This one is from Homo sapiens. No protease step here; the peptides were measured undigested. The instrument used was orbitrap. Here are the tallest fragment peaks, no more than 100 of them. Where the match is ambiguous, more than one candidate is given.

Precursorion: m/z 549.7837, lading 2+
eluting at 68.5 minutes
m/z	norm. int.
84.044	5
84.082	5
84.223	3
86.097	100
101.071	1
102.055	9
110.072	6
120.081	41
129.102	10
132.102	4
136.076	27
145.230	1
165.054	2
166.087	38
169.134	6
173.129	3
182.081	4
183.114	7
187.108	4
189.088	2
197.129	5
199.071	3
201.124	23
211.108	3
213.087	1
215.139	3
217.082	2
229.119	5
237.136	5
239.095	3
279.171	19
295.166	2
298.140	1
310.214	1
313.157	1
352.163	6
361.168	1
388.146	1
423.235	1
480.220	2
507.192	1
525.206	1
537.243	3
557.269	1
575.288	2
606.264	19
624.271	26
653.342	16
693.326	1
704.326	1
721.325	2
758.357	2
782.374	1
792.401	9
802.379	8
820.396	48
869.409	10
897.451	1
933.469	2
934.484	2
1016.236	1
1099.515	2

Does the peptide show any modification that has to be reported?
No, none.

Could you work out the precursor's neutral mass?
Multiplying (m/z − 1.00728) by 2 gives a neutral mass of 1097.553 Da.

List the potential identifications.
1. VHDQGSPVLF - almost certain, 99%

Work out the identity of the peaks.
84.044 → Q-NH3 immonium
86.097 → L/I immonium
101.071 → Q immonium
110.072 → H immonium
120.081 → F immonium
166.087 → y1
169.134 → int(PV-CO)
197.129 → int(PV)
237.136 → b2
279.171 → y2
310.214 → int(PVL)
352.163 → b3
361.168 → b7++
388.146 → int(DQGS)
480.220 → b4
537.243 → b5
606.264 → b6-H2O
624.271 → b6
721.325 → b7
792.401 → a8
802.379 → b8-H2O
820.396 → b8